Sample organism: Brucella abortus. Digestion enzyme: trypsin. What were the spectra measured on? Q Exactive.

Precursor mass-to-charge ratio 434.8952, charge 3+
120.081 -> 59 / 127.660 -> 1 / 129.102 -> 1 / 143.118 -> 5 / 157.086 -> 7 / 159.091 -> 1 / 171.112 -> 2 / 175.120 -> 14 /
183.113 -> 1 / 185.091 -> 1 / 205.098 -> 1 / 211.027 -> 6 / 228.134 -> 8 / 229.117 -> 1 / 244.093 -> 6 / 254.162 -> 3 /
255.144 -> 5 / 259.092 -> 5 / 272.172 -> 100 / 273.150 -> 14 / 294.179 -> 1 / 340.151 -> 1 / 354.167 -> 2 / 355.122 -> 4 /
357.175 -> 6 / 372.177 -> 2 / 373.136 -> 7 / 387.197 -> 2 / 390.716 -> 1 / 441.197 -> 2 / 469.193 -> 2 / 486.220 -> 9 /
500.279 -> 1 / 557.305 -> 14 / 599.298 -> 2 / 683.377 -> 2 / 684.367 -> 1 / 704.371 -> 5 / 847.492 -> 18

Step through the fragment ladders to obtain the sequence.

The neutral mass of the precursor (m/z 434.8952, 3+) is 1301.664 Da.

Reading from the C-terminal end, the y series starts at water plus a proton (19.018):
y1 175.120: +156.102 = R
y2 272.172: +97.052 = P
y3 387.197: +115.025 = D
y4 500.279: +113.082 = L/I
y5 557.305: +57.026 = G
y6 704.371: +147.066 = F
Whole peptide (MH+) minus the last y ion: 598.30 = unidentified residues

The b series goes from the N-terminus, and its starting value is a proton (1.007):
b2 228.134: +227.127 = a gap that may be A + R, or L/I + N, or Q + V (this step gives no order)
b3 357.175: +129.041 = E
b4 486.220: +129.045 = E
b5 599.298: +113.078 = L/I

So far the sequence reads [gap 227.127]EELFGLDPR, with masses in place of the unread parts. Read L as L or I.

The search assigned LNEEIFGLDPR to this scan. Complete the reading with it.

227.127 = LN (calculated 227.127)
The peptide's calculated mass is 1301.662 Da.

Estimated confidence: near certain, 99%
Peaks accounted for: y2 at 272.17 | imm F at 120.08 | y1 at 175.12 | y5 at 557.31 | b4 at 486.22 | b2 at 228.13 | internal NEE at 373.14 | internal NE at 244.09 | b3 at 357.18 | y2-NH3 at 255.14 | y6 at 704.37 | internal GL-CO at 143.12 | internal EE at 259.09 | internal NEE-H2O at 355.12 | y2-H2O at 254.16 | b4-NH3 at 469.19 | b5 at 599.30 | internal GL at 171.11 | y3 at 387.20 | internal EEI at 372.18 | internal EEI-H2O at 354.17 | b3-NH3 at 340.15 | internal LD at 229.12 | internal FG at 205.10 | y4 at 500.28